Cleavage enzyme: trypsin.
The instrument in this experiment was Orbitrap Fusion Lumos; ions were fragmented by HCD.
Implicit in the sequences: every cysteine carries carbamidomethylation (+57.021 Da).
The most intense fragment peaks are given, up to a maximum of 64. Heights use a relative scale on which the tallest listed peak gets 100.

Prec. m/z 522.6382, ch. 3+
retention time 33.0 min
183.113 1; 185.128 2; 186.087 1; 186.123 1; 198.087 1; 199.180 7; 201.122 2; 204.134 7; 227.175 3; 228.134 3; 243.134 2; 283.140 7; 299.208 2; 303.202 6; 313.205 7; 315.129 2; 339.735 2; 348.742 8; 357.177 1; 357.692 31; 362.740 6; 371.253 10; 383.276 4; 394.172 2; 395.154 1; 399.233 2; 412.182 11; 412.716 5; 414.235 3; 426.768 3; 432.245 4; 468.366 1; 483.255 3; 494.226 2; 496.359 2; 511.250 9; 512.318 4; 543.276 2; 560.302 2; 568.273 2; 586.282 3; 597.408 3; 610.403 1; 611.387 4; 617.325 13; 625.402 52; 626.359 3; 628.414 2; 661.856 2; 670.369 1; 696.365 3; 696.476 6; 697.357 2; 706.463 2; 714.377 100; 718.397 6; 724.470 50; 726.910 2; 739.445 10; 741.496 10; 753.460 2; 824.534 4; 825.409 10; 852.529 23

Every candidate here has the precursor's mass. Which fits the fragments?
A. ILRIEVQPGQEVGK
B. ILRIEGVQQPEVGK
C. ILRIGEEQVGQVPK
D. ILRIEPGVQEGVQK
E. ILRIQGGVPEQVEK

Selected: A, ILRIEVQPGQEVGK. In terms of matched b and y ions, the counts are 18 for A, 10 for B, 5 for C, 8 for D and 5 for E.

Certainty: 99%
Fragment ions: internal GQ (186.09), y2-H2O (186.12), a2 (199.18), y2 (204.13), b2 (227.18), internal VQ (228.13), internal IE (243.13), internal QPG (283.14), y3 (303.20), b5++ (313.21), internal GQE (315.13), internal EVQ (357.18), y7++ (357.69), b6++ (362.74), b3 (383.28), internal RIE (399.23), internal PGQE (412.18), y8-H2O++ (412.72), y4-H2O (414.24), b7++ (426.77), y4 (432.25), a4 (468.37), b4 (496.36), internal PGQEV (511.25), internal LRIE (512.32), y5-NH3 (543.28), y5 (560.30), internal PGQEVG (568.27), a5 (597.41), y6 (617.33), b5 (625.40), y12-NH3++ (661.86), y12++ (670.37), y7-H2O (696.37), a6 (696.48), y7-NH3 (697.36), b6-H2O (706.46), y7 (714.38), y13-NH3++ (718.40), b6 (724.47), y13++ (726.91), a7 (824.53), y8-NH3 (825.41), b7 (852.53)